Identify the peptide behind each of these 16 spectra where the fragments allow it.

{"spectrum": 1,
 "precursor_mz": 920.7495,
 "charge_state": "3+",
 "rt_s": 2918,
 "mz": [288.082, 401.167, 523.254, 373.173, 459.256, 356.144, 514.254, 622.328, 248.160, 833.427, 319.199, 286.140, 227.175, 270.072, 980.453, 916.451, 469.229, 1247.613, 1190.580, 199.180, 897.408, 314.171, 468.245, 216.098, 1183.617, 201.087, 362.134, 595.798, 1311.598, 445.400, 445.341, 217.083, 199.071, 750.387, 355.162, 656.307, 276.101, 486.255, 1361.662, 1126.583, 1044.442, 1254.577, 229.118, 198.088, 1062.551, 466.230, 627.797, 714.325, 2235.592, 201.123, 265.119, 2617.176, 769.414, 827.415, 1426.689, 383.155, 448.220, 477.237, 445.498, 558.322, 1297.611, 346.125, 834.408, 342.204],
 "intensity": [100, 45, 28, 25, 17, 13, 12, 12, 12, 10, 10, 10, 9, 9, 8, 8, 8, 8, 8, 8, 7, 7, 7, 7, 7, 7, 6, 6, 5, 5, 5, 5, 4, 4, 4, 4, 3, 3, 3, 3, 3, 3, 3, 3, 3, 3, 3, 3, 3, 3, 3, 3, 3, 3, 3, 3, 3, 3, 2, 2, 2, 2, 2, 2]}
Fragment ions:
mz,ion
248.160,y2 +TK
319.199,y3 +A
466.230,y4 +M[Oxidation]
523.254,y5 +G
622.328,y6 +V
750.387,y7 +Q
1044.442,y9 +M[Dioxidation]M
1254.577,y11 +PL
627.797,y11++
1311.598,y12 +G
656.307,y12++
288.082,b3 +DGD
401.167,b4 +L
514.254,b5 +I
827.415,b8 +LAE
448.220,y4-H2O
459.256,y5-CH4SO
558.322,y6-CH4SO
980.453,y9-CH4SO
595.798,y11-CH4SO++
1247.613,y12-CH4SO
1361.662,y13-CH4SO
270.072,b3-H2O
383.155,b4-H2O
373.173,a4
486.255,a5
199.071,SE-H2O internal
199.180,LI-CO internal
201.087,AE internal
201.123,DL-CO internal
217.083,SE internal
227.175,LI internal
229.118,DL internal
276.101,GM[Oxidation]A internal
286.140,GDL internal
314.171,LAE internal
342.204,DLI internal
346.125,SEE internal
477.237,LAEY internal
Ranked matches:
1. DGDLILAEYSEENGPLM[Dioxidation]MQVGM[Oxidation]ATK: low
2. DGDLILAEYSEENGPLMM[Dioxidation]QVGM[Oxidation]ATK: very low

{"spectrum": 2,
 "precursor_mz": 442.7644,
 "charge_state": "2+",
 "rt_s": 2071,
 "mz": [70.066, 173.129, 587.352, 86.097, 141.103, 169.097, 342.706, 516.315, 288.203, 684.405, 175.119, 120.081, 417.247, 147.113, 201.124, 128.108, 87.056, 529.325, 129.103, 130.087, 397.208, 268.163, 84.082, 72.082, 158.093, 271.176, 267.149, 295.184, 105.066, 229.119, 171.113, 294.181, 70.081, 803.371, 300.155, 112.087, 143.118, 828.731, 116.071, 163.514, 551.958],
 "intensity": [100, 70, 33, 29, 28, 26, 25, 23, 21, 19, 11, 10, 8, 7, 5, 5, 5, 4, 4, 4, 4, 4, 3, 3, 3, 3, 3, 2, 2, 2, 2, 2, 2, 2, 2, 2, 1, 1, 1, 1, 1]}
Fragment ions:
mz,ion
175.119,y1 +R
288.203,y2 +L
417.247,y3 +E
516.315,y4 +V
587.352,y5 +A
294.181,y5++
684.405,y6 +P
342.706,y6++
201.124,b2 +SI
158.093,y1-NH3
271.176,y2-NH3
173.129,a2
141.103,PA-CO internal
143.118,AV-CO internal
169.097,PA internal
171.113,AV internal
229.119,VE internal
300.155,AVE internal
397.208,PAVE internal
70.066,P immonium
72.082,V immonium
86.097,L/I immonium
112.087,R-NH3 immonium
Ranked matches:
1. SIPAVELR: high
Theoretical neutral mass: 883.5127 Da; Error: +1.7 ppm

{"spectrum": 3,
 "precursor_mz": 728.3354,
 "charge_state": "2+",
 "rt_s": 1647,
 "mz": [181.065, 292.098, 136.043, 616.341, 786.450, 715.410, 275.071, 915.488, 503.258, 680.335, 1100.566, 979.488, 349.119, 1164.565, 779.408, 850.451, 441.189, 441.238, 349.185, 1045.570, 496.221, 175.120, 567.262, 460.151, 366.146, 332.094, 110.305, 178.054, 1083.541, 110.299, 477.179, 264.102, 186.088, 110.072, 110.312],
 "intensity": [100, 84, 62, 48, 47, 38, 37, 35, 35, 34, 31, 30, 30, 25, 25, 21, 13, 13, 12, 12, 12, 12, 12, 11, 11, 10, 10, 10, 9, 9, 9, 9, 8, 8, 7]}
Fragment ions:
mz,ion
175.120,y1 +R
349.185,y3 +SS
496.221,y4 +M[Oxidation]
567.262,y5 +A
680.335,y6 +L
779.408,y7 +V
850.451,y8 +A
979.488,y9 +E
1164.565,y11 +GQ
292.098,b2 +M[Dioxidation]Q
349.119,b3 +G
477.179,b4 +Q
503.258,y5-CH4SO
616.341,y6-CH4SO
715.410,y7-CH4SO
786.450,y8-CH4SO
915.488,y9-CH4SO
275.071,b2-NH3
332.094,b3-NH3
460.151,b4-NH3
136.043,a1
264.102,a2
186.088,QG internal
Ranked matches:
1. M[Dioxidation]QGQEAVLAM[Oxidation]SSR: fairly high
Theoretical neutral mass: 1454.6494 Da; Error: +4.7 ppm

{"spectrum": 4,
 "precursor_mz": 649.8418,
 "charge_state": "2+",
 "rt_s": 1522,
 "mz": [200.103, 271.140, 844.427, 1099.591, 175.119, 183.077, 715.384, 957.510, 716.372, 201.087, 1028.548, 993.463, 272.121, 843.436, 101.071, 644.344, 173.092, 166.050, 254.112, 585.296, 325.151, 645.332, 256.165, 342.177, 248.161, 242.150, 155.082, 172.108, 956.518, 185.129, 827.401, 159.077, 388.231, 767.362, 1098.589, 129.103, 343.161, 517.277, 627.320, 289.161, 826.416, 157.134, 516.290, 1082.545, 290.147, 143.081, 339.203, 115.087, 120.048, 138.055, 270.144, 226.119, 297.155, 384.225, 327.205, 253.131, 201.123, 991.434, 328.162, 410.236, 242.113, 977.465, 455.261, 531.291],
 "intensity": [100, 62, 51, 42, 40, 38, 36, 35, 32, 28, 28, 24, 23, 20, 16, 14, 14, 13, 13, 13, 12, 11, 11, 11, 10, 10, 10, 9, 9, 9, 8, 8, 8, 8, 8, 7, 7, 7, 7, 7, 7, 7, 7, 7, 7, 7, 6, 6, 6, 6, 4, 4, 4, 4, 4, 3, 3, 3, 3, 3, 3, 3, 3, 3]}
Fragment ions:
mz,ion
175.119,y1 +R
289.161,y2 +N
388.231,y3 +V
516.290,y4 +Q
644.344,y5 +Q
715.384,y6 +A
844.427,y7 +Q[Deamidated]
957.510,y8 +L
1028.548,y9 +A
1099.591,y10 +A
200.103,b2 +AQ
271.140,b3 +A
342.177,b4 +A
455.261,b5 +L
627.320,y5-NH3
827.401,y7-NH3
183.077,b2-NH3
253.131,b3-H2O
254.112,b3-NH3
325.151,b4-NH3
172.108,a2
115.087,AA-CO internal
143.081,AA internal
157.134,AL-CO internal
173.092,Q[Deamidated]A-CO internal
185.129,AL internal
201.087,Q[Deamidated]A internal
256.165,AAL internal
328.162,AQQ internal
384.225,QAAL internal
101.071,Q immonium
Ranked matches:
1. AQAALQ[Deamidated]AQQVNR: fairly high
2. AQAALQAQ[Deamidated]QVNR: very low
Theoretical neutral mass: 1297.6739 Da; Error: -3.7 ppm

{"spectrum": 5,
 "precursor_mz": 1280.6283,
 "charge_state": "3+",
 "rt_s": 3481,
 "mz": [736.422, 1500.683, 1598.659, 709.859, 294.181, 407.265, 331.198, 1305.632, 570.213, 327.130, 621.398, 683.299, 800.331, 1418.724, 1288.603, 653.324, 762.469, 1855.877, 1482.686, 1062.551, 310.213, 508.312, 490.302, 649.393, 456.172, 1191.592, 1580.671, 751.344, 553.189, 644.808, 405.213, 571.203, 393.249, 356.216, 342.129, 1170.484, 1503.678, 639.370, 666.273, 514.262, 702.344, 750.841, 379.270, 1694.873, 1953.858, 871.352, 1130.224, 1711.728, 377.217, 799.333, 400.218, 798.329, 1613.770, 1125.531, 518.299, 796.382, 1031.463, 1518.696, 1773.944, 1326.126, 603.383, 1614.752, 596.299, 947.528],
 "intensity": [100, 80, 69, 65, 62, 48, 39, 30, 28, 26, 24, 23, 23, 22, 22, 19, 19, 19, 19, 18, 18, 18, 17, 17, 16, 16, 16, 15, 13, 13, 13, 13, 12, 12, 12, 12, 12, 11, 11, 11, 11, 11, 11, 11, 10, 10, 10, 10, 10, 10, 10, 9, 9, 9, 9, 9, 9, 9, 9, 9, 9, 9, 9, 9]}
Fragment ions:
mz,ion
331.198,y3 +PSK
800.331,y7
871.352,y8 +A
1598.659,y14
1711.728,y15 +I
1953.858,y17 +LE
356.216,b3 +LLE
649.393,b6 +PPV
762.469,b7 +L
1773.944,b16
400.218,y4-H3PO4
514.262,y5-H3PO4
702.344,y7-H3PO4
1031.463,y10-H3PO4
1288.603,y12-H3PO4
644.808,y12-H3PO4++
1500.683,y14-H3PO4
1580.671,y14-H2O
750.841,y14-H3PO4++
1613.770,y15-H3PO4
1855.877,y17-H3PO4
1326.126,y24-H3PO4++
621.398,a6
294.181,PPV internal
310.213,PVL internal
327.130,DPN internal
342.129,PDE internal
407.265,PPVL internal
456.172,PNDE internal
508.312,PPVLT internal
570.213,PNDEN internal
639.370,PVLTLD internal
683.299,PNDENL internal
751.344,y14-H3PO4++ isotope
Ranked matches:
1. LLEPPVLTLDPNDENLILEIPDEKEEATSNS[Phospho]PSK: fairly high
Theoretical neutral mass: 3838.8653 Da; Error: -0.6 ppm

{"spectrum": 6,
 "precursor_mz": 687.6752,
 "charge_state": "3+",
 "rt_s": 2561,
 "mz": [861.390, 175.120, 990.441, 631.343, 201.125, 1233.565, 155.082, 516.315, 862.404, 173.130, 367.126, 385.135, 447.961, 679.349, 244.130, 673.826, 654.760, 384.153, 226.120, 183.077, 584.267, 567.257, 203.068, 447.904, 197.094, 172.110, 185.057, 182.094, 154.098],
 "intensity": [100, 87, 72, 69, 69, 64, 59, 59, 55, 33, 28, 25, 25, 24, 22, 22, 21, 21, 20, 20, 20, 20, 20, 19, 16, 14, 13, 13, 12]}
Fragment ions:
mz,ion
175.120,y1 +R
516.315,y4 +VLE
631.343,y5 +D
861.390,y7 +S[Formyl]D
990.441,y8 +E
1233.565,y10 +DK
673.826,y11++ +I
182.094,b2-H2O
183.077,b2-NH3
384.153,b4-H2O
385.135,b4-NH3
584.267,b6-H2O
172.110,a2
173.130,LS-CO internal
185.057,SD-H2O internal
201.125,LS internal
203.068,SD internal
244.130,DK internal
Ranked matches:
1. QASDLSLIDKES[Formyl]DDVLER: low

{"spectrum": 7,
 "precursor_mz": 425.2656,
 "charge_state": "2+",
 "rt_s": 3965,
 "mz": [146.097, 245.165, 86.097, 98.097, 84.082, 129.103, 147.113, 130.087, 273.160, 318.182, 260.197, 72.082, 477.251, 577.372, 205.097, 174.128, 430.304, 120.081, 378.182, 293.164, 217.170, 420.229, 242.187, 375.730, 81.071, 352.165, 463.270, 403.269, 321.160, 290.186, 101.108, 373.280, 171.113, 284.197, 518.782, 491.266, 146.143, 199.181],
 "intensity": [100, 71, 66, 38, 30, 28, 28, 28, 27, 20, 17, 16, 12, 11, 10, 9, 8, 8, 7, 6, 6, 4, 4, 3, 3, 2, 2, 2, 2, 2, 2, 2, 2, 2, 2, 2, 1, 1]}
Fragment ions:
mz,ion
147.113,y1 +K
260.197,y2 +L
373.280,y3 +L
430.304,y4 +G
577.372,y5 +F
273.160,b2 +[Delta:H(2)C(2)]-VF
420.229,b3 +F
477.251,b4 +G
129.103,y1-H2O
130.087,y1-NH3
242.187,y2-H2O
98.097,a1
245.165,a2
171.113,GL internal
205.097,FG internal
284.197,GLL internal
318.182,FGL internal
352.165,FFG internal
72.082,V immonium
84.082,K-NH3 immonium
86.097,L/I immonium
101.108,K immonium
120.081,F immonium
Ranked matches:
1. [Delta:H(2)C(2)]-VFFGLLK: fairly high
Theoretical neutral mass: 848.5160 Da; Error: +0.7 ppm

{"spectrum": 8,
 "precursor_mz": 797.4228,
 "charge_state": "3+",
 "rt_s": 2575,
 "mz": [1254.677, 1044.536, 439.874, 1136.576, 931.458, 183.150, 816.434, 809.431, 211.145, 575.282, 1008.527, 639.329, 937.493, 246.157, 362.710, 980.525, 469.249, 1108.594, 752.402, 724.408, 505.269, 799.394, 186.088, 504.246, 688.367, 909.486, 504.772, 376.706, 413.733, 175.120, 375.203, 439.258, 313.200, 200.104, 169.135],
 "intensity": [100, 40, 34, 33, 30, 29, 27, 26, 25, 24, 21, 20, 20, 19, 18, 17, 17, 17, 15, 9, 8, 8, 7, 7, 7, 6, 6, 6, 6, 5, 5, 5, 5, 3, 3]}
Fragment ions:
mz,ion
175.120,y1 +R
246.157,y2 +A
375.203,y3 +E
504.246,y4 +E
575.282,y5 +A
688.367,y6 +L
816.434,y7 +Q
931.458,y8 +D
1044.536,y9 +I
1254.677,y11 +PI
313.200,b3 +VGR
639.329,b6 +PS[Formyl]N
752.402,b7 +I
376.706,b7++
809.431,b8 +G
937.493,b9 +Q
469.249,b9++
1008.527,b10 +A
504.772,b10++
1136.576,b11 +Q
799.394,y7-NH3
1108.594,y20-H2O++
183.150,PI-CO internal
186.088,GQ internal
200.104,QA internal
211.145,PI internal
439.258,PIID internal
Ranked matches:
1. VGRPS[Formyl]NIGQAQPIIDQLAEEAR: low
2. [Formyl]-VGRPSNIGQAQPIIDQLAEEAR: very low

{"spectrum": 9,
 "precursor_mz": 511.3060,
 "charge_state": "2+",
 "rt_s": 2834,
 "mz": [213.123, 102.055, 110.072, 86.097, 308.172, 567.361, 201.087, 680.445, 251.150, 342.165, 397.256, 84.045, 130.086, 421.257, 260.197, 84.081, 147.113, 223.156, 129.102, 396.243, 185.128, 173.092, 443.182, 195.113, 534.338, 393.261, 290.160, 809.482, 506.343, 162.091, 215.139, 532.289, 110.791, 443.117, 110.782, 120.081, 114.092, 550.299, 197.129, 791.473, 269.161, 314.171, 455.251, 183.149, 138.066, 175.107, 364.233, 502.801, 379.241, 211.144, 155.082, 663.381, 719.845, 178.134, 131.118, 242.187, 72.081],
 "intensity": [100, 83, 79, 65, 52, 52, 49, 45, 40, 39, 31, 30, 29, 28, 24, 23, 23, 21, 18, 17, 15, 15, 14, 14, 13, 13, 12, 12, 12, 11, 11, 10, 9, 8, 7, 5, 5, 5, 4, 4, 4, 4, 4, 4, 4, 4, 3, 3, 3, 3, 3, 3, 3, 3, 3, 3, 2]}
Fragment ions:
mz,ion
147.113,y1 +K
260.197,y2 +L
397.256,y3 +H
567.361,y5 +GL
680.445,y6 +L
809.482,y7 +E
213.123,b2 +[Formyl]-LA
342.165,b3 +E
455.251,b4 +L
129.102,y1-H2O
130.086,y1-NH3
242.187,y2-H2O
791.473,y7-H2O
396.243,y7-H2O++
195.113,b2-H2O
114.092,a1
185.128,a2
314.171,a3
173.092,AE-CO internal
201.087,AE internal
223.156,LH-CO internal
251.150,LH internal
308.172,GLH internal
364.233,LHL internal
421.257,LGLH internal
84.045,E-H2O immonium
84.081,K-NH3 immonium
86.097,L/I immonium
102.055,E immonium
110.072,H immonium
Ranked matches:
1. [Formyl]-LAELGLHLK: fairly high
Theoretical neutral mass: 1020.5968 Da; Error: +0.7 ppm

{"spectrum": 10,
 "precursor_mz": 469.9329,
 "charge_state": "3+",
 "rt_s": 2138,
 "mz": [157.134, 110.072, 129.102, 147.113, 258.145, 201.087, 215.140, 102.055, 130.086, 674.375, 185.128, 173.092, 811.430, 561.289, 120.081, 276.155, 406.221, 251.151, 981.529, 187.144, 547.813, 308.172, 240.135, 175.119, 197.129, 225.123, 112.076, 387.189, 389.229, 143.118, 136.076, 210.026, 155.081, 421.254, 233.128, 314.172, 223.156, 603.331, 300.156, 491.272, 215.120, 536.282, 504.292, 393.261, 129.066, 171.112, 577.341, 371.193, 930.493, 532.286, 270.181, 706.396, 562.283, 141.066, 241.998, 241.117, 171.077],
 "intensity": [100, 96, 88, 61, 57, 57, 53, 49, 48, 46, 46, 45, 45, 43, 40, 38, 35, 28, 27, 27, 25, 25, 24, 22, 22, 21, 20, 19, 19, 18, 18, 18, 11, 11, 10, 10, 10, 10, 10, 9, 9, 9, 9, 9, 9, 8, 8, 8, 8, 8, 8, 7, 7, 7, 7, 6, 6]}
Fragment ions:
mz,ion
147.113,y1 +K
276.155,y2 +E
561.289,y4 +K[Formyl]E
674.375,y5 +L
811.430,y6 +H
406.221,y6++
981.529,y8 +GL
491.272,y8++
547.813,y9++ +L
185.128,b2 +LA
314.172,b3 +E
129.102,y1-H2O
130.086,y1-NH3
258.145,y2-H2O
387.189,y3-H2O
603.331,y10-H2O++
157.134,a2
143.118,LG-CO internal
171.112,LG internal
173.092,AE-CO internal
201.087,AE internal
223.156,LH-CO internal
251.151,LH internal
270.181,LK[Formyl] internal
300.156,ELG internal
308.172,GLH internal
371.193,AELG internal
421.254,LGLH internal
536.282,HLK[Formyl]E internal
102.055,E immonium
110.072,H immonium
Ranked matches:
1. LAELGLHLK[Formyl]EEK: fairly high
Theoretical neutral mass: 1406.7769 Da; Error: -0.0 ppm

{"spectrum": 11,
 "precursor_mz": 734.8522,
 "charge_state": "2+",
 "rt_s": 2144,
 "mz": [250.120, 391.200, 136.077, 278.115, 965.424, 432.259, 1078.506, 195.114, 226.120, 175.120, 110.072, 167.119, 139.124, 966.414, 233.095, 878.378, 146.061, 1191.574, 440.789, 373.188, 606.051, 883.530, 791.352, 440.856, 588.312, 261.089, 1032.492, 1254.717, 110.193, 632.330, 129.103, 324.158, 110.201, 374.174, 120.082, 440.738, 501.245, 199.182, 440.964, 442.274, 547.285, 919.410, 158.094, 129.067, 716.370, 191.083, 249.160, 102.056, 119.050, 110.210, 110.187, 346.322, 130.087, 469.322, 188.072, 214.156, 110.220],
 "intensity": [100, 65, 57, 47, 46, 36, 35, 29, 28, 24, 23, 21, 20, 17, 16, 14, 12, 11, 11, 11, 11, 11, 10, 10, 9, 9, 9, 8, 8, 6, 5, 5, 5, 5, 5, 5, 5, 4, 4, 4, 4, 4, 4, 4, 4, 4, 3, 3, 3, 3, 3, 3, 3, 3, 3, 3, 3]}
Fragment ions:
mz,ion
175.120,y1 +R
432.259,y4 +GTV
547.285,y5 +D
791.352,y7 +S[Formyl]E
965.424,y9 +SS
1078.506,y10 +L
278.115,b2 +NY
391.200,b3 +L
158.094,y1-NH3
261.089,b2-NH3
373.188,b3-H2O
374.174,b3-NH3
250.120,a2
102.056,E immonium
136.077,Y immonium
Ranked matches:
1. NYLLSSS[Formyl]EDGTVR: fairly high
Theoretical neutral mass: 1467.6842 Da; Error: +3.9 ppm

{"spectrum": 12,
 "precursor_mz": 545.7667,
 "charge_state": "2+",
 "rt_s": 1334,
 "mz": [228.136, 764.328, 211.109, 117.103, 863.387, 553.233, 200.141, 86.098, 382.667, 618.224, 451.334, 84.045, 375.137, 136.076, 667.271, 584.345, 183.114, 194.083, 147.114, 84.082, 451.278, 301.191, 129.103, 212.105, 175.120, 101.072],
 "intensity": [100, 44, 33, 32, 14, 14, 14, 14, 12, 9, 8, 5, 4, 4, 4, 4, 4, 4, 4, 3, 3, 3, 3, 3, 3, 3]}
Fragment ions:
mz,ion
147.114,y1 +K
553.233,y4 +M[Dioxidation]QD
667.271,y5 +N
764.328,y6 +P
382.667,y6++
863.387,y7 +V
228.136,b2 +VQ
129.103,y1-H2O
211.109,b2-NH3
200.141,a2
212.105,PN internal
375.137,PNM[Dioxidation] internal
618.224,PNM[Dioxidation]QD internal
84.045,Q-NH3 immonium
84.082,K-NH3 immonium
101.072,Q immonium
Ranked matches:
1. VQVPNM[Dioxidation]QDK: fairly high
Theoretical neutral mass: 1089.5125 Da; Error: +5.9 ppm

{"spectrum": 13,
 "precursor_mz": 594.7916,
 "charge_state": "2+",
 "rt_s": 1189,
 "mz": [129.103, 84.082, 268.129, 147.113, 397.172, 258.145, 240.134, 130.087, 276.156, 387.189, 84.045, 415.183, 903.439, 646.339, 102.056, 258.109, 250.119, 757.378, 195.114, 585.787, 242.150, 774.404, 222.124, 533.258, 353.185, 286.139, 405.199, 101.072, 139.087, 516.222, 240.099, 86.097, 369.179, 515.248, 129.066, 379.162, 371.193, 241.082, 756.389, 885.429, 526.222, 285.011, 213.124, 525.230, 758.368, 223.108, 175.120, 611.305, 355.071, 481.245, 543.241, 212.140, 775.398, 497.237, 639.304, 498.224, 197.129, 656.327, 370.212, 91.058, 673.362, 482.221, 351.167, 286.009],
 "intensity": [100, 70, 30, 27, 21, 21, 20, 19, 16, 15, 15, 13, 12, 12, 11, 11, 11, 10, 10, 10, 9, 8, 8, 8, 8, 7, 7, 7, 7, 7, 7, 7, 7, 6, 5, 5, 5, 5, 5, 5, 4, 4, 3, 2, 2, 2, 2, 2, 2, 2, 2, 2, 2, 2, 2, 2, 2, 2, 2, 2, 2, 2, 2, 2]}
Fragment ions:
mz,ion
147.113,y1 +K
276.156,y2 +E
405.199,y3 +E
533.258,y4 +Q
646.339,y5 +L
774.404,y6 +Q
903.439,y7 +E
286.139,b2 +[Formyl]-EK
415.183,b3 +E
543.241,b4 +Q
656.327,b5 +L
129.103,y1-H2O
130.087,y1-NH3
515.248,y4-H2O
756.389,y6-H2O
757.378,y6-NH3
885.429,y7-H2O
268.129,b2-H2O
397.172,b3-H2O
525.230,b4-H2O
526.222,b4-NH3
639.304,b5-NH3
258.145,a2
387.189,a3
585.787,precursor-H2O++
240.099,EQ-H2O internal
242.150,QL internal
258.109,EQ internal
353.185,EQL-H2O internal
370.212,QLQ internal
371.193,EQL internal
84.045,E-H2O immonium
84.082,K-NH3 immonium
86.097,L/I immonium
101.072,Q immonium
102.056,E immonium
Ranked matches:
1. [Formyl]-EKEQLQEEK: fairly high
Theoretical neutral mass: 1187.5670 Da; Error: +1.4 ppm

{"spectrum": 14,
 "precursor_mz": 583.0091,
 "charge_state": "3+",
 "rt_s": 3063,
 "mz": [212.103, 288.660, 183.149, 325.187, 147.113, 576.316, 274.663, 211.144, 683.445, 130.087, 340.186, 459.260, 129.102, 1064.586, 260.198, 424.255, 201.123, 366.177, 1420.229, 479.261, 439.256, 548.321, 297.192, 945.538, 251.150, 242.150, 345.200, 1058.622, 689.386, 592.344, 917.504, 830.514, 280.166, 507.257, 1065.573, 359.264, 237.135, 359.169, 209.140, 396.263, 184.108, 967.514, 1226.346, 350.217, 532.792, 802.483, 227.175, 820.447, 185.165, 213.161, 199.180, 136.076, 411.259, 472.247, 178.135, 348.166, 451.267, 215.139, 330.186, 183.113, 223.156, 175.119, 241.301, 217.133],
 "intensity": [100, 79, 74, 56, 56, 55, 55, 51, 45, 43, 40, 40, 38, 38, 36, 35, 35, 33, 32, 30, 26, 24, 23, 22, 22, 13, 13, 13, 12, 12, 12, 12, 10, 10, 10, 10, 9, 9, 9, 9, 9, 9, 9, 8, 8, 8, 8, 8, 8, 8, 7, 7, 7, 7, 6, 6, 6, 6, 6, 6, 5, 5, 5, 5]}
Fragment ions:
mz,ion
147.113,y1 +K
260.198,y2 +I
359.264,y3 +V
683.445,y6 +PNI
830.514,y7 +F
945.538,y8 +D
1058.622,y9 +L
211.144,b2 +PL
340.186,b3 +E
439.256,b4 +V
576.316,b5 +H
288.660,b5++
345.200,b6++ +L
802.483,b7 +L
917.504,b8 +D
459.260,b8++
1064.586,b9 +F
532.792,b9++
129.102,y1-H2O
130.087,y1-NH3
183.149,a2
411.259,a4
548.321,a5
184.108,PN-CO internal
185.165,IV-CO internal
199.180,LL-CO internal
209.140,VH-CO internal
212.103,PN internal
213.161,IV internal
223.156,HL-CO internal
227.175,LL internal
237.135,VH internal
251.150,HL internal
325.187,PNI internal
348.166,EVH-H2O internal
350.217,VHL internal
359.169,FPN internal
366.177,EVH internal
424.255,PNIV internal
479.261,LEVH internal
Ranked matches:
1. PLEVHLLDFPNIVIK: high
Theoretical neutral mass: 1746.0080 Da; Error: -1.4 ppm

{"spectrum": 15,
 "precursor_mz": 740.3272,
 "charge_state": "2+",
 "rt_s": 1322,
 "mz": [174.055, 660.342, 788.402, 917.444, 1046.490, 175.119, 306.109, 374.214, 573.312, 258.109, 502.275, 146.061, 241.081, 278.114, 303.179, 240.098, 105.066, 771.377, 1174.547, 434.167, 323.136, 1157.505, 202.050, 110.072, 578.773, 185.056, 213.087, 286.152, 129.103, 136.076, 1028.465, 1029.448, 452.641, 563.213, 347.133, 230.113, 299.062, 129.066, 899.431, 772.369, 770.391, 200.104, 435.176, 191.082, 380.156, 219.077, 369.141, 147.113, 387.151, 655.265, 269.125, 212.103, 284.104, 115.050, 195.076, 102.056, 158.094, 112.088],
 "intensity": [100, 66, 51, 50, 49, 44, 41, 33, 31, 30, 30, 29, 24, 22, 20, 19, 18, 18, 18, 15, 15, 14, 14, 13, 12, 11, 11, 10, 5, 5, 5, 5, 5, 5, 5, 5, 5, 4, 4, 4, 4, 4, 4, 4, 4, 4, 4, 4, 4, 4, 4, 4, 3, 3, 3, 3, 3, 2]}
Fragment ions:
mz,ion
175.119,y1 +R
303.179,y2 +Q
374.214,y3 +A
502.275,y4 +Q
573.312,y5 +A
660.342,y6 +S
788.402,y7 +Q
917.444,y8 +E
1046.490,y9 +E
1174.547,y10 +Q
306.109,b2 +SW[Dioxidation]
434.167,b3 +Q
563.213,b4 +E
158.094,y1-NH3
286.152,y2-NH3
770.391,y7-H2O
771.377,y7-NH3
899.431,y8-H2O
1028.465,y9-H2O
578.773,y10-H2O++
278.114,a2
200.104,AQ internal
230.113,QE-CO internal
240.098,QE-H2O internal
258.109,QE internal
347.133,W[Dioxidation]Q internal
369.141,QEE-H2O internal
387.151,QEE internal
102.056,E immonium
112.088,R-NH3 immonium
Ranked matches:
1. SW[Dioxidation]QEEQSAQAQR: fairly high
Theoretical neutral mass: 1478.6386 Da; Error: +0.8 ppm

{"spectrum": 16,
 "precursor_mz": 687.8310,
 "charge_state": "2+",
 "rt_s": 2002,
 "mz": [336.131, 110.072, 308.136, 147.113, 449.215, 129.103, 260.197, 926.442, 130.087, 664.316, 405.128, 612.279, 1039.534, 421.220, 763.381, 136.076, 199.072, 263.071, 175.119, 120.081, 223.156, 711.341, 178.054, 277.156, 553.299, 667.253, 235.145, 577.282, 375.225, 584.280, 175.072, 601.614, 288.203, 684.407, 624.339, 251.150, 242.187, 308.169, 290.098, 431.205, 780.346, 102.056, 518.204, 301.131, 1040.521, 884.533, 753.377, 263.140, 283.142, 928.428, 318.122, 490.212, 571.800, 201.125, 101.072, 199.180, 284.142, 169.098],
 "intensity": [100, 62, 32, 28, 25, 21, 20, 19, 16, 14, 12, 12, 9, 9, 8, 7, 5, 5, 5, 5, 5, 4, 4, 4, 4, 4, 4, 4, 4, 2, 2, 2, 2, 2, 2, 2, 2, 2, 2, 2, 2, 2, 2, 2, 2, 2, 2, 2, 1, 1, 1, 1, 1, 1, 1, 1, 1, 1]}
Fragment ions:
mz,ion
147.113,y1 +K
260.197,y2 +I
375.225,y3 +D
577.282,y5 +SD
664.316,y6 +S
763.381,y7 +V
926.442,y8 +Y
1039.534,y9 +I
199.072,b2 +TN[Ammonia-loss]
336.131,b3 +H
449.215,b4 +I
612.279,b5 +Y
711.341,b6 +V
129.103,y1-H2O
130.087,y1-NH3
242.187,y2-H2O
318.122,b3-H2O
431.205,b4-H2O
308.136,a3
421.220,a4
584.280,a5
175.072,SS internal
223.156,HI-CO internal
235.145,YV-CO internal
251.150,HI internal
263.140,YV internal
277.156,IY internal
290.098,SSD internal
405.128,SSDD internal
110.072,H immonium
136.076,Y immonium
Ranked matches:
1. TN[Ammonia-loss]HIYVSSDDIK: medium

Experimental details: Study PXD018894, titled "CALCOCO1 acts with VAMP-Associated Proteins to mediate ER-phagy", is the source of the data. The sample comes from Homo sapiens. Recorded for this sample: strain: Flp-In T-REx HEK293; material: cell lysate; genotype: stable expression of EGFP-CALCOCO1; treatment: bait: EGFP-CALCOCO1; extract: GFP immunoprecipitate. Digestion was done with trypsin. Which instrument and fragmentation? Q Exactive and HCD.